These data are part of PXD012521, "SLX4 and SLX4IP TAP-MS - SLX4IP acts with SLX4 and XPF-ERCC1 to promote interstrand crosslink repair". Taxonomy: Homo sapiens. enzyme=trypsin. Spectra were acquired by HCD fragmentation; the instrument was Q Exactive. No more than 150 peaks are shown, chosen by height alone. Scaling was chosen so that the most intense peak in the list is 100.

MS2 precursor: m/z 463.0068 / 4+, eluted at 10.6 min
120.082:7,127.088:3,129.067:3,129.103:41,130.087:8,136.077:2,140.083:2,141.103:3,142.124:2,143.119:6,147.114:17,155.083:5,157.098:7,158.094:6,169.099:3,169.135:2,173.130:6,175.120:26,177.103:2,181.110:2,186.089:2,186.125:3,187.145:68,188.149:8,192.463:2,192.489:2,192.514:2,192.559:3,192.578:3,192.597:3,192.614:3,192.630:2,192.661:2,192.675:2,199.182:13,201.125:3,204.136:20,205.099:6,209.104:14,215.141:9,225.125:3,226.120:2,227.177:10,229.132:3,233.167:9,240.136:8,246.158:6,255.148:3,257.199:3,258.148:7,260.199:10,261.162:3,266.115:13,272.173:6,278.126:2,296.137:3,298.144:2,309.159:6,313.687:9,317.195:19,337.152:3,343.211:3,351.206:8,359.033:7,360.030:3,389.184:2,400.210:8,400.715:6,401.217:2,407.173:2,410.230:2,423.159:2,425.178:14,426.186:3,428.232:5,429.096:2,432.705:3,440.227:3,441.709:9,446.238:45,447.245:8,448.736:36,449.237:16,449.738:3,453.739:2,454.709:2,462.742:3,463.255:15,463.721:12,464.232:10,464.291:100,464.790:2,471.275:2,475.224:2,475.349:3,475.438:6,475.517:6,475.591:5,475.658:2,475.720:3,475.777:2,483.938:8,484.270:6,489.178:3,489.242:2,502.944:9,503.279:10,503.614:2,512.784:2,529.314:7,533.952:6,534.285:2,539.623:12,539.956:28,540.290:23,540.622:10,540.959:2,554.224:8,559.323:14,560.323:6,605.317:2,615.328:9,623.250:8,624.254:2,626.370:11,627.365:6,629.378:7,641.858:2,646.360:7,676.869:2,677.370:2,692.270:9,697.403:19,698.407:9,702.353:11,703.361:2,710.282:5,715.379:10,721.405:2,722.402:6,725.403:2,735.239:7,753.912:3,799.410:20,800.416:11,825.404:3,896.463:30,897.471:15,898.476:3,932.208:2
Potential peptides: {"TLQGPAEKKPPSGSQAPR": "99%"}
Elemental formula: C79H133N25O26
Monoisotopic mass: 1847.9854 Da
Mass error: +6.9 ppm
Source protein: Structure-specific endonuclease subunit SLX4 (SLX4, Q8IY92)
Residues: 102-119
Order taken from the database: T1-L2, Q3-G4, A6-K8
Peak labels:
- 158.09: y1-NH3
- 175.12: y1
- 187.15: a2
- 188.15: a2 13C
- 215.14: b2
- 226.12: int. GPA
- 255.15: y2-NH3
- 272.17: y2
- 298.14: int. PAE
- 343.21: y3
- 400.21: y8^2
- 400.72: y8^2 13C
- 401.22: y8^2 13C2
- 440.23: y9-NH3^2
- 448.74: y9^2
- 449.24: y9^2 13C
- 449.74: y9^2 13C2
- 471.28: y4
- 483.94: y14^3
- 484.27: y14^3 13C
- 502.94: b15^3
- 503.28: b15^3 13C
- 503.61: b15^3 13C2
- 512.78: y10^2
- 615.33: y6
- 646.36: b13^2
- 676.87: y13^2
- 677.37: y13^2 13C
- 702.35: y7
- 703.36: y7 13C
- 725.40: y14^2
- 753.91: b15^2
- 799.41: y8
- 800.42: y8 13C
- 896.46: y9
- 897.47: y9 13C
- 898.48: y9 13C2